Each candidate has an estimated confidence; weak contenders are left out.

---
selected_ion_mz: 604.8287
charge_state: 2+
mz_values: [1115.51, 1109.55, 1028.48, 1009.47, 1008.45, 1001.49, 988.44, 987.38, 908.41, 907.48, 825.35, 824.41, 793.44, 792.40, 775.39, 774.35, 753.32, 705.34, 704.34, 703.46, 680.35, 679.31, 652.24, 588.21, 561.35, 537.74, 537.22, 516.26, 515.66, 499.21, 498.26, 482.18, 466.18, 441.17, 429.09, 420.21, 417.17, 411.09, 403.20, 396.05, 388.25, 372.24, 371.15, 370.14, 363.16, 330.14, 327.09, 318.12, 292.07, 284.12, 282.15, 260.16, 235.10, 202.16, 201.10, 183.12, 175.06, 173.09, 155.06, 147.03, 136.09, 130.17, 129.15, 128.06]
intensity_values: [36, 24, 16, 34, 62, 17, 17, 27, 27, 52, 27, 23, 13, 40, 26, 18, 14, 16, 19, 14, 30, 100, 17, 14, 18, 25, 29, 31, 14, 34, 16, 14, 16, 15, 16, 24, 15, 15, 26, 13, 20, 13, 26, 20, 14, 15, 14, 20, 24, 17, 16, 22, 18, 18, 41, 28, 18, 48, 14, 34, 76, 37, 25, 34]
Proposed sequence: VTTDIYQQLK (0.99)
Modifications: none; Molecular formula: C54H89N13O18; Calculated monoisotopic mass: 1207.6449 Da; Precursor mass error: -1.7 ppm; Share of listed intensity explained: 52%; Backbone bonds with an ion: 9 of 9; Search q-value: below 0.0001; Organism: Trichodesmium erythraeum
Fragment annotation: y1+ at 147.03; y2+ at 260.16; y3+ at 388.25; y4+ at 516.26; y5+ at 679.31; y6+ at 792.40; y7+ at 907.48; y8+ at 1008.45; y9+ at 1109.55; b2+ at 201.10; b4+ at 417.17; y3-H2O+ at 370.14; y3-NH3+ at 371.15; y4-H2O+ at 498.26; y4-NH3+ at 499.21; y6-NH3+ at 775.39; b2-H2O+ at 183.12; b3-H2O+ at 284.12; a2+ at 173.09; imm(Y) at 136.09; y5+ isotope at 680.35; y6+ isotope at 793.44; y7+ isotope at 908.41; y8+ isotope at 1009.47

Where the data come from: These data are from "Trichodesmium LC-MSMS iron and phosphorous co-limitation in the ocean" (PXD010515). Source organism: Trichodesmium erythraeum IMS101. Sample conditions: strain: IMS101. The proteins were cleaved with trypsin. Run on Orbitrap Fusion. The fragment scans are low resolution (about ±0.5 m/z).